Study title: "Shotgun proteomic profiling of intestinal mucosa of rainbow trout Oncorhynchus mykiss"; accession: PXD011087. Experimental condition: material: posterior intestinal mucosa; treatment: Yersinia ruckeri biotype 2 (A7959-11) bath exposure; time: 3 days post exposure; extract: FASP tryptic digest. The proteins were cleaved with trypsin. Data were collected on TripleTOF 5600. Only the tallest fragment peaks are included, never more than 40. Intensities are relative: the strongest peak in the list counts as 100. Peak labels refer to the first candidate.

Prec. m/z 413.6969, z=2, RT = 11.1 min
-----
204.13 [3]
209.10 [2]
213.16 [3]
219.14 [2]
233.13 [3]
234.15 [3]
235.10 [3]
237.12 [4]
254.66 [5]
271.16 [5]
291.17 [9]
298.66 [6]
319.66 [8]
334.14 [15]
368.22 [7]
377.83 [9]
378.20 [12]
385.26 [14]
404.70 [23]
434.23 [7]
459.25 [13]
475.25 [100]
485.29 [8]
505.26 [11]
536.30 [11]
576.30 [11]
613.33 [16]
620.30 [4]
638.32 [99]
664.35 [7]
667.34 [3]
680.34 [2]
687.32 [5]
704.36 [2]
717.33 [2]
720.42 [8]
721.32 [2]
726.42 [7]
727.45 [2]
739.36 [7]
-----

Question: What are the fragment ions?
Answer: 475.25 (y5), 638.32 (y6), 404.70 (precursor-H2O²⁺), 334.14 (b3-H2O), 378.20 (y4), 291.17 (y3), 319.66 (y6²⁺), 739.36 (y7), 620.30 (y6-H2O), 204.13 (y2)

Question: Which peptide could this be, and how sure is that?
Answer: STYPSSGK - strong, 90%

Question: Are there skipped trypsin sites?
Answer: None present.

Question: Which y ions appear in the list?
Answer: y2, y3, y4, y5, y6 and y7.